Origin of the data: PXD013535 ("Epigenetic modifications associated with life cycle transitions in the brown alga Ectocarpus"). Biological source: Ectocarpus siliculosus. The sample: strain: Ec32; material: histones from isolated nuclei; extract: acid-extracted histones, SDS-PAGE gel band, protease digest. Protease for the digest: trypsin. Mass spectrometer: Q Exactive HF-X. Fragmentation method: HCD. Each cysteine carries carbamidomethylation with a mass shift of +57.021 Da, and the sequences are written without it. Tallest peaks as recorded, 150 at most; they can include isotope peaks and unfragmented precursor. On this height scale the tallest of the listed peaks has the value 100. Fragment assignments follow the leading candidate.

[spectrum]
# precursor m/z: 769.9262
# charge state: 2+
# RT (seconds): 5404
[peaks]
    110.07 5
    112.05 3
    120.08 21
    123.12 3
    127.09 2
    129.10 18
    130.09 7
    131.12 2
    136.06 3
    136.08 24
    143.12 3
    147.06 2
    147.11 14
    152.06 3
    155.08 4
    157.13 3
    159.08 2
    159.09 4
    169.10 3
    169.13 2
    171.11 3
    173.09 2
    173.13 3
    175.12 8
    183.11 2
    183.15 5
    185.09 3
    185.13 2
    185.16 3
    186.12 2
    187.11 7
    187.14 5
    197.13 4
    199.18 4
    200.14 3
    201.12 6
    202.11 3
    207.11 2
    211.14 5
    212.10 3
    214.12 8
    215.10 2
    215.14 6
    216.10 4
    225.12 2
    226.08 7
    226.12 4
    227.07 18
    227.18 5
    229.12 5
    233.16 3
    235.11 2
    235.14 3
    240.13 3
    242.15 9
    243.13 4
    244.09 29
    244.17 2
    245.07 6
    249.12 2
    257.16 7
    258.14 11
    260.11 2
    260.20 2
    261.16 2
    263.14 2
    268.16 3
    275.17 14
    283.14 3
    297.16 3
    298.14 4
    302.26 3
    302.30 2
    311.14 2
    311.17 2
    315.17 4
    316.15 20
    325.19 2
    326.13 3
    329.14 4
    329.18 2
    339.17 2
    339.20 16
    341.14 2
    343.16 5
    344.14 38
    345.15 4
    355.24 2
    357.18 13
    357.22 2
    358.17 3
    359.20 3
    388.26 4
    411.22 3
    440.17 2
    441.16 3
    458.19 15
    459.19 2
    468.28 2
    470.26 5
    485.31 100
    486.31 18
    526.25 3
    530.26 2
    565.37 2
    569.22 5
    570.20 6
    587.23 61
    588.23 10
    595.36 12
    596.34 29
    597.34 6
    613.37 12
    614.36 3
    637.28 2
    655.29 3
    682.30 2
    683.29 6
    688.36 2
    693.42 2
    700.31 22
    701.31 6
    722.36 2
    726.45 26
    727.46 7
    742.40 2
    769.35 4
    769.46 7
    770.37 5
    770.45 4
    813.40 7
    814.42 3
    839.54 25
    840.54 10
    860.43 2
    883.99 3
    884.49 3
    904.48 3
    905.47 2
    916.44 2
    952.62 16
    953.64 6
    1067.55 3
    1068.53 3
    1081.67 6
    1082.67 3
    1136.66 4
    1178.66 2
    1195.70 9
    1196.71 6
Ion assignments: y1+ +K at 147.11 | y2+ +Q at 275.17 | y3+ +L at 388.26 | y4+ +P at 485.31 | y5+ +Q at 613.37 | y6+ +I at 726.45 | y7+ +L at 839.54 | y8+ +L at 952.62 | y9+ +E at 1081.67 | y10+ +N at 1195.70 | b2+ +(+42.01)-SD at 245.07 | b3+ +V at 344.14 | b4+ +N at 458.19 | b5+ +E at 587.23 | b6+ +L at 700.31 | b7+ +L at 813.40 | y1-H2O+ at 129.10 | y1-NH3+ at 130.09 | y2-H2O+ at 257.16 | y2-NH3+ at 258.14 | y4-NH3+ at 468.28 | y5-NH3+ at 596.34 | b2-H2O+ at 227.07 | b3-H2O+ at 326.13 | b4-NH3+ at 441.16 | b5-H2O+ at 569.22 | b5-NH3+ at 570.20 | b6-H2O+ at 682.30 | b6-NH3+ at 683.29 | a3+ at 316.15 | int(PL-CO) at 183.15 | int(VN-CO) at 186.12 | int(DV-CO) at 187.11 | int(LL-CO) at 199.18 | int(PL) at 211.14 | int(VN) at 214.12 | int(DV) at 215.10 | int(EL-CO) at 215.14 | int(NE-CO) at 216.10 | int(EL-H2O) at 225.12 | int(NE-H2O) at 226.08 | int(QP) at 226.12 | int(LL) at 227.18 | int(IQ) at 242.15 | int(EL) at 243.13 | int(NE) at 244.09 | int(DVN) at 329.14 | int(NEL-H2O) at 339.17 | int(IQP) at 339.20 | int(VNE) at 343.16 | int(LIQ) at 355.24 | int(NEL) at 357.18 | int(NELL) at 470.26 | b3+ M+1 at 345.15 | b4+ M+1 at 459.19 | y4+ M+1 at 486.31 | b5+ M+1 at 588.23 | b6+ M+1 at 701.31 | y6+ M+1 at 727.46 | y7+ M+1 at 840.54 | y9+ M+1 at 1082.67 | y10+ M+1 at 1196.71
Best match: (+42.01)-SDVNELLIQPLQK
Posterior probability: 99%
Mods: acetylation on the N-terminus
Formula: C68H115N17O23
Precursor mass error: +1.7 ppm
Explained intensity: 70%
Bonds covered: 11 of 12
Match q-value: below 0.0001
From protein: Uncharacterized protein (Esi_0007_0154, D8LRT4)
Species: Ectocarpus siliculosus
Stretches of unproven order: S1-D2